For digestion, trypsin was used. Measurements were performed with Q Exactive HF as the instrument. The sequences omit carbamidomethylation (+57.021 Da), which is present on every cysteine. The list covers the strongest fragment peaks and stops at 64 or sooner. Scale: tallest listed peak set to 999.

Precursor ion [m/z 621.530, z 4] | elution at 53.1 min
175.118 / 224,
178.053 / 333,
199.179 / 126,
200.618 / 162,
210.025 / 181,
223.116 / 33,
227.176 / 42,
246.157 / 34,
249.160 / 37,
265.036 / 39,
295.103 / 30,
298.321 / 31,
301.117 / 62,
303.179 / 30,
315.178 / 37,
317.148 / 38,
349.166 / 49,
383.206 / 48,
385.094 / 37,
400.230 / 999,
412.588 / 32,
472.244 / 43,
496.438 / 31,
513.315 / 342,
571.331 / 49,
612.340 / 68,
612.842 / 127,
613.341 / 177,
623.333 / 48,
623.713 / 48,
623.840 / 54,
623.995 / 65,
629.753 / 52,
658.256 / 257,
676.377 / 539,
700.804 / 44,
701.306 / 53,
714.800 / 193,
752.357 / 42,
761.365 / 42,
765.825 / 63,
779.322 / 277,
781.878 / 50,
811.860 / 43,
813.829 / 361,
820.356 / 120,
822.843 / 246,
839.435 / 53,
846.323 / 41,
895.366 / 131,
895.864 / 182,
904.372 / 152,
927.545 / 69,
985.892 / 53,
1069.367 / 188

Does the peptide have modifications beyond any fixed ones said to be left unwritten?
No, none.

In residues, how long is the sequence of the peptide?
Peptide length = 21 residues.

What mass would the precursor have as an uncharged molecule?
Mass (neutral) 2482.091 Da, computed as (m/z − 1.00728) × 4.

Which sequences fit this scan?
SDNHYGGEHNFGLESYYLPQR (99%)

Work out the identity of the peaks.
* 400.230 = y3
* 676.377 = y5
* 813.829 = b15-H2O^2
* 513.315 = y4
* 779.322 = b14^2
* 658.256 = b12^2
* 822.843 = b15^2
* 175.118 = y1
* 714.800 = b13^2
* 895.864 = b16-NH3^2
* 200.618 = y3^2
* 904.372 = b16^2
* 895.366 = b16-H2O^2
* 839.435 = y6
* 985.892 = b17^2
* 629.753 = b11^2
* 383.206 = y3-NH3
* 303.179 = y2

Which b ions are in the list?
b11, b12, b13, b14, b15, b16 and b17.

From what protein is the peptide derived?
Slr0907 protein (slr0907, Q55374), residues 436 to 456.

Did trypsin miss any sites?
Missed sites: 0.